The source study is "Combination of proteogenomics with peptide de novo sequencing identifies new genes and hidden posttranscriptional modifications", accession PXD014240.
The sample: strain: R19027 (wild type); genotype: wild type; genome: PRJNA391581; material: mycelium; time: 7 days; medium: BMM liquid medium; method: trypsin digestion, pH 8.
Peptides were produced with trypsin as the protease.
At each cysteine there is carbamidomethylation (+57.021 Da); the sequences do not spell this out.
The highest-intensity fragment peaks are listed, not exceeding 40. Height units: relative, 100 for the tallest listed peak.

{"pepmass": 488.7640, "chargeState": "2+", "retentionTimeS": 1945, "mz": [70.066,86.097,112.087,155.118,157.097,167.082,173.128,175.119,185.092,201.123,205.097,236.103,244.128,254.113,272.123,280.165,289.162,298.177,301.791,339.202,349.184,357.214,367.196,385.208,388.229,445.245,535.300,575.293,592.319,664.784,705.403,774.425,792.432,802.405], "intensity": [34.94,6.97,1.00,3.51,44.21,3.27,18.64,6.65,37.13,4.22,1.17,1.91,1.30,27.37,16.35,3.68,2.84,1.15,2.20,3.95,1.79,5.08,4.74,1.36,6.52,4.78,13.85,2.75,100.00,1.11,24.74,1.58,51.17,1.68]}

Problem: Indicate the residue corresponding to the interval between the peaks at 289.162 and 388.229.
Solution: A residue mass of 99.068, that of valine (V), matches the observed gap of 99.067.

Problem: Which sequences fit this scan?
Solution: SPSIGFVNR
Conf.: 99%
Runners-up: none in contention

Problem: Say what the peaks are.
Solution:
592.32 → y5
792.43 → y7
157.10 → a2
185.09 → b2
70.07 → Imm-P
254.11 → b3-18
705.40 → y6
173.13 → internal SI-28
272.12 → b3
535.30 → y4
86.10 → Imm-L/I
175.12 → y1
388.23 → y3
357.21 → a4
445.25 → y8^2
367.20 → b4-18
201.12 → internal SI
280.17 → internal PSI-18
167.08 → b2-18
289.16 → y2
575.29 → y5-17
802.41 → b8
774.43 → y7-18
385.21 → b4
244.13 → a3
205.10 → internal GF
298.18 → internal PSI
112.09 → Imm-R-17

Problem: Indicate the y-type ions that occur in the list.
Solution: y1, y2, y3, y4, y5, y6, y7 and y8.

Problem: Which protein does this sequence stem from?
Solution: UBC core domain-containing protein (SMACR_06996, A0A8S8ZRU0), residues 35 to 43.

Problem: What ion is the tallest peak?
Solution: The ion observed at m/z 592.319 is y5. It represents the last 5 residues (GFVNR), charge 1+.

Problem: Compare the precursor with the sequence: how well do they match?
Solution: Using the theoretical m/z of 488.7642, one obtains an error of -0.3 ppm.